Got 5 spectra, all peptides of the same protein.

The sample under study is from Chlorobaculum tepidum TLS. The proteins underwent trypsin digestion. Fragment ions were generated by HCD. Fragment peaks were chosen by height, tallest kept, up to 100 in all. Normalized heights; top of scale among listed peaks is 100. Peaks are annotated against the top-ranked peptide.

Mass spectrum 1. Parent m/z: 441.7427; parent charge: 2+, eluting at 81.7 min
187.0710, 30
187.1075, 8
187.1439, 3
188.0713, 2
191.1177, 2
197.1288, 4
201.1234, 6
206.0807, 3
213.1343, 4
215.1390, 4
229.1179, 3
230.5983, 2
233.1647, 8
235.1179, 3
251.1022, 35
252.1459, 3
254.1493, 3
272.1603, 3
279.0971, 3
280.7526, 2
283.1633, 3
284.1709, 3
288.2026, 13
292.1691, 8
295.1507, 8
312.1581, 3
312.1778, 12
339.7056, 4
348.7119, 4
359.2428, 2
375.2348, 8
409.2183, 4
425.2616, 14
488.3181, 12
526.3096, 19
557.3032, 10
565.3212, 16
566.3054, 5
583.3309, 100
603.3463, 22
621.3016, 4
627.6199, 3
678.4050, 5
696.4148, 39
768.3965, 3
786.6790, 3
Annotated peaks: 312.18 = y2 +HR | 425.26 = y3 +L | 526.31 = y4 +T | 583.33 = y5 +G | 292.17 = y5++ | 696.41 = y6 +I | 348.71 = y6++ | 187.07 = b2 +GE | 295.15 = y2-NH3 | 565.32 = y5-H2O | 566.31 = y5-NH3 | 283.16 = y5-H2O++ | 678.41 = y6-H2O | 339.71 = y6-H2O++ | 272.16 = a3 | 187.14 = int TL-CO | 197.13 = int TL-H2O | 215.14 = int TL | 409.22 = int GTLH
Assignment: GEIGTLHR, high, 99%

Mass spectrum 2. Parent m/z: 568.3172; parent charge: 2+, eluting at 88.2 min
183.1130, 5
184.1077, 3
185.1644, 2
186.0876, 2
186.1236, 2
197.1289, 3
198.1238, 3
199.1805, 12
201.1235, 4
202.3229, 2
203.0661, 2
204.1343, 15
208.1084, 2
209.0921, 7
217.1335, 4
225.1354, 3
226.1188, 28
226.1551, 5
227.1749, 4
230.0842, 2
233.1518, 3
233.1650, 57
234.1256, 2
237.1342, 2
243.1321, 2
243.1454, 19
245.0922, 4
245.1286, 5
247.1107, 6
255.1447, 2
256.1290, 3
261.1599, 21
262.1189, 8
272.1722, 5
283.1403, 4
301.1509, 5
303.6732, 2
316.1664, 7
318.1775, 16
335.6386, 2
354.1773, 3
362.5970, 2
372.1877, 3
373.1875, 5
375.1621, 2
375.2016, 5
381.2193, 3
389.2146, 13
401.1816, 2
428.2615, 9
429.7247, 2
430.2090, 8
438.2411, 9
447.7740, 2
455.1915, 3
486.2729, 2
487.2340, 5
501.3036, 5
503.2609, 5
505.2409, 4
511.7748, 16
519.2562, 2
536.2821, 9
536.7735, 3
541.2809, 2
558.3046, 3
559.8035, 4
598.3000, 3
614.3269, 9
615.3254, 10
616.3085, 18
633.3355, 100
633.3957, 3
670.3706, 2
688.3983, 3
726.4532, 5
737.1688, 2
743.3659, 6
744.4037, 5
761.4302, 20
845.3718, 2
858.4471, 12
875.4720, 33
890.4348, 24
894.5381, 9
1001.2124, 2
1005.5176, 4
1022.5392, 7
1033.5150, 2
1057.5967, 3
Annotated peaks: 204.13 = y2 +GK | 318.18 = y3 +N | 389.21 = y4 +A | 536.28 = y5 +F | 633.34 = y6 +P | 761.43 = y7 +K | 381.22 = y7++ | 875.47 = y8 +N | 438.24 = y8++ | 1022.54 = y9 +F | 511.77 = y9++ | 261.16 = b2 +LF | 375.20 = b3 +N | 186.12 = y2-H2O | 301.15 = y3-NH3 | 372.19 = y4-NH3 | 519.26 = y5-NH3 | 616.31 = y6-NH3 | 744.40 = y7-NH3 | 858.45 = y8-NH3 | 429.72 = y8-NH3++ | 1005.52 = y9-NH3 | 503.26 = y9-NH3++ | 486.27 = b4-NH3 | 233.17 = a2 | 559.80 = prec-NH3++ | 186.09 = int AN | 217.13 = int PF-CO | 226.16 = int KP | 234.13 = int FN-CO | 243.15 = int NK | 245.13 = int PF | 262.12 = int FN | 316.17 = int PFA | 430.21 = int PFAN | 487.23 = int PFANG
Assignment: LFNKPFANGK, high, 99%

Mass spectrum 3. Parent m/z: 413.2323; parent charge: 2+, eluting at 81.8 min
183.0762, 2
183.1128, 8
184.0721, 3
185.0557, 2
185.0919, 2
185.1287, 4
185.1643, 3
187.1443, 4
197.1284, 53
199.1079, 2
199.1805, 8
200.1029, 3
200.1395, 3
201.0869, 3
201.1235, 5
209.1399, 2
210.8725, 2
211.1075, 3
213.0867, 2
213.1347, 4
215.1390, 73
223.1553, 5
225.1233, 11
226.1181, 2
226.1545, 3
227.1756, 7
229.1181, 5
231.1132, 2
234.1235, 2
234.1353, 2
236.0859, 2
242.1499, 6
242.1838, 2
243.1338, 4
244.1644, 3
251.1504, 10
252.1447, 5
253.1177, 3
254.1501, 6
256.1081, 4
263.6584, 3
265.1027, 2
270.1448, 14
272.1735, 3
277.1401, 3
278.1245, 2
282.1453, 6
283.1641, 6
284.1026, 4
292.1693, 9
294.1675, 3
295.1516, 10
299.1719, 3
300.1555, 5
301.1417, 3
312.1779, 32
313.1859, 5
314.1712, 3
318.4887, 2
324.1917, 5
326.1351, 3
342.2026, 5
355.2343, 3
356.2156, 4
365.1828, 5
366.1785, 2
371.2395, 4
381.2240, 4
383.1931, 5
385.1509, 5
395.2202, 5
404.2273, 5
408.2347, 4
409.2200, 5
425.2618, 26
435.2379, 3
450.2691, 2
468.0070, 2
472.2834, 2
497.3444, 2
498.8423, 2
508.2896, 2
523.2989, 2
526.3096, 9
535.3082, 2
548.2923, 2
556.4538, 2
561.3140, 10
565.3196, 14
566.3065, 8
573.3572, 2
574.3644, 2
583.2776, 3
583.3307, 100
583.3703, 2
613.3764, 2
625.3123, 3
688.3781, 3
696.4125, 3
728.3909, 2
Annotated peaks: 312.18 = y2 +HR | 425.26 = y3 +L | 526.31 = y4 +T | 263.66 = y4++ | 583.33 = y5 +G | 292.17 = y5++ | 696.41 = y6 +I | 243.13 = b2 +EI | 300.16 = b3 +G | 294.17 = y2-H2O | 295.15 = y2-NH3 | 408.23 = y3-NH3 | 565.32 = y5-H2O | 566.31 = y5-NH3 | 283.16 = y5-H2O++ | 225.12 = b2-H2O | 282.15 = b3-H2O | 383.19 = b4-H2O | 215.14 = a2 | 404.23 = prec-H2O++ | 223.16 = int LH-CO | 251.15 = int LH | 409.22 = int GTLH
Assignment: EIGTLHR, high, 98%

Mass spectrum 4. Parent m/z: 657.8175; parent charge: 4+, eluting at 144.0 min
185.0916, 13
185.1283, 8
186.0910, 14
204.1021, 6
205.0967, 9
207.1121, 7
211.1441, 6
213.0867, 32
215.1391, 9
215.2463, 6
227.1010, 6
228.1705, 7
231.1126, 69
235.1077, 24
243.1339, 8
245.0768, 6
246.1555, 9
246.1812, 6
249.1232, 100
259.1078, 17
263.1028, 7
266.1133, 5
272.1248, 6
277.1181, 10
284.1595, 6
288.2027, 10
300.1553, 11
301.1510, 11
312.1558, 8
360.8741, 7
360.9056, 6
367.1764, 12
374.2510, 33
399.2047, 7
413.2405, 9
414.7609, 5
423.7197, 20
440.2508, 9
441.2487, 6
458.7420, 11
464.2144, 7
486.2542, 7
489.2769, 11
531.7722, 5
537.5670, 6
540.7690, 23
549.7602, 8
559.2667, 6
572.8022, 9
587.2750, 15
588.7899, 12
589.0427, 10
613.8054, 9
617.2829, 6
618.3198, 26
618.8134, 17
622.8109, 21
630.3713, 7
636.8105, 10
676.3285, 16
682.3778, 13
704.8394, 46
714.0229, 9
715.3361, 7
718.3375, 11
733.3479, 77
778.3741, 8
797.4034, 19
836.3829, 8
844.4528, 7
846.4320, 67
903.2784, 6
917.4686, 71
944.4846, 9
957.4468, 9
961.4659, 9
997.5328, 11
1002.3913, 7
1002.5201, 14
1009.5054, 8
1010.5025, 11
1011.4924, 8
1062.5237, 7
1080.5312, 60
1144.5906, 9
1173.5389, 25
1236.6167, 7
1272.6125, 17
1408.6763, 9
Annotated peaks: 374.25 = y3 +ARK | 489.28 = y4 +D | 618.32 = y5 +E | 733.35 = y6 +D | 367.18 = y6++ | 846.43 = y7 +L | 423.72 = y7++ | 917.47 = y8 +A | 1080.53 = y9 +Y | 540.77 = y9++ | 1236.62 = y11 +GV | 618.81 = y11++ | 676.33 = y12++ +N(deam) | 1408.68 = y13 +G | 704.84 = y13++ | 778.37 = y14++ +F | 714.02 = y19+++ | 588.79 = y21++++ +PD | 277.12 = b2 +EF | 301.15 = y5-NH3++ | 715.34 = y6-H2O | 1062.52 = y9-H2O | 259.11 = b2-H2O | 249.12 = a2 | 185.09 = int PD-CO | 185.13 = int AL | 205.10 = int FG | 207.11 = int YA-CO | 213.09 = int PD | 215.14 = int LE-CO | 228.17 = int VK | 235.11 = int YA | 243.13 = int LE | 245.08 = int ED | 263.10 = int DF | 272.12 = int N(deam)GV | 300.16 = int ALD | 312.16 = int PDV | 440.25 = int PDVK | 486.25 = int KLED | 682.38 = int PDVKLE | 589.04 = y21++++ M+1
Assignment: EFPDVKLEDFGN(deam)GVYALDEDARK, high, 99%

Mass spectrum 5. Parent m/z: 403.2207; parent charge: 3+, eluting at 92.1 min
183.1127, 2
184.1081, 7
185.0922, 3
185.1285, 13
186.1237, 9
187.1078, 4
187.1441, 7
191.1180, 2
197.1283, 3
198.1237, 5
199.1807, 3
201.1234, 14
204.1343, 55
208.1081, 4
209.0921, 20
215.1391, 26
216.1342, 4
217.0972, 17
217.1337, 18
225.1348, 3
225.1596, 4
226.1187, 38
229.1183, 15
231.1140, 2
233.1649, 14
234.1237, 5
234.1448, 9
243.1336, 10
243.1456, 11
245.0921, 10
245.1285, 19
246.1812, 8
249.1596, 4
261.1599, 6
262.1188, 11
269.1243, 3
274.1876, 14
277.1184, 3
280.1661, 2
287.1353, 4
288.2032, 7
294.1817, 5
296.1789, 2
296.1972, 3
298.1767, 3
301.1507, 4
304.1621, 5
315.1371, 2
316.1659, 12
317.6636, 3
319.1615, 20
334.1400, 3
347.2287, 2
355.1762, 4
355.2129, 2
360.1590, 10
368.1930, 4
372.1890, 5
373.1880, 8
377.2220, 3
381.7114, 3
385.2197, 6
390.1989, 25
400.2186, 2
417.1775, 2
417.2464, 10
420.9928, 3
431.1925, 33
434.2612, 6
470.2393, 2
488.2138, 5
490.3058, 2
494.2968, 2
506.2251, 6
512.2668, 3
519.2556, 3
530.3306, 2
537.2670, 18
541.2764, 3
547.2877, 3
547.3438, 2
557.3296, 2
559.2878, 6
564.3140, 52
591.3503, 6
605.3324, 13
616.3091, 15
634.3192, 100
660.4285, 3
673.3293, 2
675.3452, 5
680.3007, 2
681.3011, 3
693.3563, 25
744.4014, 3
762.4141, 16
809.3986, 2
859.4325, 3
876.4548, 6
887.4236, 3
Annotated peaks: 204.13 = y2 +GK | 319.16 = y3 +N(deam) | 390.20 = y4 +A | 537.27 = y5 +F | 634.32 = y6 +P | 317.66 = y6++ | 762.41 = y7 +K | 381.71 = y7++ | 876.45 = y8 +N | 512.27 = y9++ +F | 185.13 = b2 +AL | 186.12 = y2-H2O | 187.11 = y2-NH3 | 301.15 = y3-H2O | 372.19 = y4-H2O | 859.43 = y8-NH3 | 316.17 = int PFA | 334.14 = int FAN(deam) | 431.19 = int PFAN(deam) | 488.21 = int PFAN(deam)G
Assignment: ALFNKPFAN(deam)GK, high, 99%

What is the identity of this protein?
L-cysteine S-thiosulfotransferase subunit SoxA (soxA, Q8KDM7).

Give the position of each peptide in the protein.
EFPDVKLEDFGNGVYALDEDARK (49-71), ALFNKPFANGK (91-101), LFNKPFANGK (92-101), GEIGTLHR (235-242), EIGTLHR (236-242).

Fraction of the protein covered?
Residue count: 42 covered of 286 total (15%).